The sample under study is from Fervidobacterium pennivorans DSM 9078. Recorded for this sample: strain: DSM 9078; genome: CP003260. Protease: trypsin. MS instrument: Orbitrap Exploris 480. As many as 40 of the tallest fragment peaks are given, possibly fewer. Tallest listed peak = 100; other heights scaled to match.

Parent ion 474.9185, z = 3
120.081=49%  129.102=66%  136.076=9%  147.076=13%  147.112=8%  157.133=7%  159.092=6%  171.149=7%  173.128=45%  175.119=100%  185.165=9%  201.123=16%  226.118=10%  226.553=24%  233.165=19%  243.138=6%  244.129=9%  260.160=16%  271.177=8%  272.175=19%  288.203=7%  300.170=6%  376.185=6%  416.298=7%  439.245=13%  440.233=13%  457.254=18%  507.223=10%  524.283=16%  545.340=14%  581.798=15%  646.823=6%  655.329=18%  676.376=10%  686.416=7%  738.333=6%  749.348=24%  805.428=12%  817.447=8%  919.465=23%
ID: LFDKNEMELRK (0.50) / LFDKNEMEIRK (0.50)
Precursor neutral mass: 1421.734 Da
Annotation (best match):
m/z 147.112: y1
m/z 416.298: y3
m/z 545.340: y4
m/z 676.376: y5
m/z 805.428: y6
m/z 919.465: y7
m/z 524.283: y8^2
m/z 581.798: y9^2
m/z 655.329: y10^2
m/z 376.185: b3
m/z 129.102: y1-H2O
m/z 646.823: y10-NH3^2
m/z 244.129: b4-NH3^2
m/z 233.165: a2
m/z 120.081: imm. F